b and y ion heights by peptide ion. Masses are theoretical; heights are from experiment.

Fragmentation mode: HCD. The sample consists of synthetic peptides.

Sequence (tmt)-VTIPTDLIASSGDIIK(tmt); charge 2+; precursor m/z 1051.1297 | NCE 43
329.239  51.0 b1, 376.276  39.0 y1
430.286  100.0 b2, 489.360  19.0 y2
543.370  32.0 b3, 602.444  19.0 y3
717.471  3.0 y4, 741.471  1.0 b5
774.492  5.0 y5, 856.498  20.0 b6
861.524  6.0 y6, 948.556  8.0 y7
969.582  7.0 b7, 1019.593  9.0 y8
1082.666  3.0 b8, 1132.677  3.0 y9
1245.762  3.0 y10, 1499.815  2.0 b13
1558.889  4.0 y13

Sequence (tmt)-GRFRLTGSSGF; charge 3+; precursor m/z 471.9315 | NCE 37
166.086  100.0 y1, 222.150  4.0 b2++
223.108  32.0 y2, 287.192  4.0 b1
310.140  2.0 y3, 373.735  6.0 b4++
430.277  1.0 b5++, 443.293  2.0 b2
480.801  2.0 b6++, 509.311  10.0 b7++
552.827  12.0 b8++, 590.361  4.0 b3
596.343  23.0 b9++, 624.854  20.0 b10++
824.426  1.0 y8, 971.495  2.0 y9

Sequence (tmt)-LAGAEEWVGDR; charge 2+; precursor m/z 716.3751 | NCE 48
175.119  100.0 y1, 290.146  6.0 y2
343.254  49.0 b1, 347.167  11.0 y3
414.291  22.0 b2, 446.236  7.0 y4
471.313  30.0 b3, 542.350  27.0 b4
632.315  13.0 y5, 671.393  31.0 b5
761.358  5.0 y6, 800.435  18.0 b6
1018.459  1.0 y9, 1089.496  1.0 y10

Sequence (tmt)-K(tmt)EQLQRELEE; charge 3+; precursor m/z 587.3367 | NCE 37
148.060  48.2 y1, 277.103  9.4 y2
294.218  40.0 b1++, 358.739  85.9 b2++
390.187  2.4 y3, 422.768  100.0 b3++
479.310  80.0 b4++, 543.340  77.6 b5++
587.428  35.3 b1, 621.390  5.9 b6++
675.331  11.8 y5, 685.911  10.6 b7++
742.453  4.7 b8++, 806.975  8.2 b9++
844.529  3.5 b3, 916.473  15.3 y7
957.613  3.5 b4, 1044.532  21.2 y8
1085.672  2.4 b5, 1173.575  14.1 y9

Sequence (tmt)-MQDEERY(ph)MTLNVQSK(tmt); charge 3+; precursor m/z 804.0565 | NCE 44
361.211  48.0 b1, 376.276  81.0 y1
463.308  78.0 y2, 489.269  29.0 b2
509.745  19.0 b6++, 591.366  47.0 y3
604.296  100.0 b3, 631.260  8.0 b7++
690.435  17.0 y4, 696.780  6.0 b8++
733.339  34.0 b4, 747.304  13.0 b9++
804.478  42.0 y5, 860.867  13.0 b11++
862.381  18.0 b5, 917.562  7.0 y6

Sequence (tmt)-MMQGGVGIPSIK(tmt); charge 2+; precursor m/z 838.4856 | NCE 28
361.211  19.0 b1, 376.276  34.0 y1
489.360  8.0 y2, 492.251  15.0 b2
576.392  2.0 y3, 620.310  18.0 b3
673.445  100.0 y4, 677.331  7.0 b4
734.353  10.0 b5, 786.529  4.0 y5
833.421  23.0 b6, 843.550  23.0 y6
890.443  21.0 b7, 942.619  4.0 y7
999.640  4.0 y8, 1003.527  50.0 b8
1056.661  10.0 y9, 1184.720  6.0 y10
1187.611  3.0 b10, 1300.695  5.0 b11
1315.760  6.0 y11